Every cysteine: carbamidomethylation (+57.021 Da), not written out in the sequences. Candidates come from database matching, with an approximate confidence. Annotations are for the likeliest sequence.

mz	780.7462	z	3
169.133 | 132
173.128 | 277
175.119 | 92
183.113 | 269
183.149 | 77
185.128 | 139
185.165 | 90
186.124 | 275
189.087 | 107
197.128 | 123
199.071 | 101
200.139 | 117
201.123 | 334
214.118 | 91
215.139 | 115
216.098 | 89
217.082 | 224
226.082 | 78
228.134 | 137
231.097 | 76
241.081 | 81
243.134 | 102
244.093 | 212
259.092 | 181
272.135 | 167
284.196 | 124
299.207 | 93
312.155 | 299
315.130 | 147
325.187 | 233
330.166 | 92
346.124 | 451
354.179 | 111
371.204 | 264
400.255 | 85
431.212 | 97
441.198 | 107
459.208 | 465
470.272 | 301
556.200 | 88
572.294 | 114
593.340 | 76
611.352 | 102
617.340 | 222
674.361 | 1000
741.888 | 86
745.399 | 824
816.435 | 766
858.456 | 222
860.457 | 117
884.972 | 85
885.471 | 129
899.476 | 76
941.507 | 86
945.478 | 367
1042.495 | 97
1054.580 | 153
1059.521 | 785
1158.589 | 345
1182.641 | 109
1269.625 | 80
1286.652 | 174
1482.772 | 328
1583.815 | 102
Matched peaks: PV-CO internal at 169.133 | a2 at 173.128 | y1 at 175.119 | b2-H2O at 183.113 | GK internal at 186.124 | SE-CO internal at 189.087 | PV internal at 197.128 | SE-H2O internal at 199.071 | VQ-CO internal at 200.139 | b2 at 201.123 | VN internal at 214.118 | EI-CO internal at 215.139 | NE-CO internal at 216.098 | SE internal at 217.082 | NE-H2O internal at 226.082 | VQ internal at 228.134 | EE-CO internal at 231.097 | EE-H2O internal at 241.081 | EI internal at 243.134 | NE internal at 244.093 | EE internal at 259.092 | y2 at 272.135 | IGK internal at 299.207 | b3-H2O at 312.155 | NEA internal at 315.130 | PVQ internal at 325.187 | b3 at 330.166 | SEE internal at 346.124 | y3-NH3 at 354.179 | y3 at 371.204 | IGKT internal at 400.255 | a4 at 431.212 | b4-H2O at 441.198 | b4 at 459.208 | y4 at 470.272 | b5 at 572.294 | y5 at 617.340 | y6 at 674.361 | y14 2+ at 741.888 | y7 at 745.399 | y8 at 816.435 | b8 at 858.456 | y17 2+ at 884.972 | y17 2+ iso1 at 885.471 | y18 2+ at 941.507 | y9 at 945.478 | y10-NH3 at 1042.495 | b10 at 1054.580 | y10 at 1059.521 | y11 at 1158.589 | b11 at 1182.641 | y12-NH3 at 1269.625 | y12 at 1286.652 | y14 at 1482.772 | y15 at 1583.815
Sequences that fit:
* ISEEIGKTPVQVNEAAGFVVN[Ammonia-loss]R (prob. 75%)
Neutral mass: 2339.217 Da

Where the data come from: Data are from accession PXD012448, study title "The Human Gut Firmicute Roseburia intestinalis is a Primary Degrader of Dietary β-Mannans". Source species: Roseburia intestinalis L1-82. Sample details: strain: L1-82; genome: PRJNA30005; medium: YCFA with 0.5% glucose; time: mid-exponential phase. The proteins underwent trypsin digestion. Acquisition details: instrument Q Exactive, fragmentation HCD.